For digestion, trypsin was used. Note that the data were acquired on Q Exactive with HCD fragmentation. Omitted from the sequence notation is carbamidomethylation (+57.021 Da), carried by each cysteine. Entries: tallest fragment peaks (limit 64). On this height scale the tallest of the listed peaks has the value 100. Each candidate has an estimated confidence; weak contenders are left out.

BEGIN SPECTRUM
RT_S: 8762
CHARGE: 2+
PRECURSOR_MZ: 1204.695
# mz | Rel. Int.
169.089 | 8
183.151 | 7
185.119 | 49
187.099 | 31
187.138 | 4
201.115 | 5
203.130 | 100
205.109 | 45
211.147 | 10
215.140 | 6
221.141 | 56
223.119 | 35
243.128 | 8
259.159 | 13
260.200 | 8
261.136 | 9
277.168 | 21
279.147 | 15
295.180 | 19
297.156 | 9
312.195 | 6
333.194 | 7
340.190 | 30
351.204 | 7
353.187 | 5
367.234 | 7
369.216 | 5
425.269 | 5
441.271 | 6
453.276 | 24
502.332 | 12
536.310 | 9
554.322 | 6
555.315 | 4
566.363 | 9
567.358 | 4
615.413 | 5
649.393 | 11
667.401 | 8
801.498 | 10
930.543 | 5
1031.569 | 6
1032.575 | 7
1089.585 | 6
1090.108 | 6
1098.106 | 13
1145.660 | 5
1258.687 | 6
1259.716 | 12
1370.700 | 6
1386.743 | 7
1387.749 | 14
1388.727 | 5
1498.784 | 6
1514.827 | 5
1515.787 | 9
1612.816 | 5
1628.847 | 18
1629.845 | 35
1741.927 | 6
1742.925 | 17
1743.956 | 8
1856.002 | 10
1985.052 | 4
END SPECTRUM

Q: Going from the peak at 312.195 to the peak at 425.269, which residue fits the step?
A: Taking the difference yields 113.074, in agreement with leucine or isoleucine (L/I), residue mass 113.084.

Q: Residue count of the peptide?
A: 20 residues in total.

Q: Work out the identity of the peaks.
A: y2 +LK 260.20, y4 +EI 502.33, y5 +I 615.41, y6 +W 801.50, y7 +E 930.54, y8 +T 1031.57, y10 +NL 1258.69, y11 +Q 1386.74, y12 +Q 1514.83, y13 +N 1628.85, y14 +I 1741.93, b2 +TL 215.14, b3 +P 312.20, b4 +L 425.27, b5 +E 554.32, b6 +L 667.40, y19-17^2 1145.66, b5-18 536.31, b6-18 649.39, y8 13C 1032.58, y13 13C 1629.85

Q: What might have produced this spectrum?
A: TLPLELINQQNLTEWIEILK
Assignment confidence: 99%
Other contenders: n/a

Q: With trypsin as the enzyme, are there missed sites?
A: No missed sites.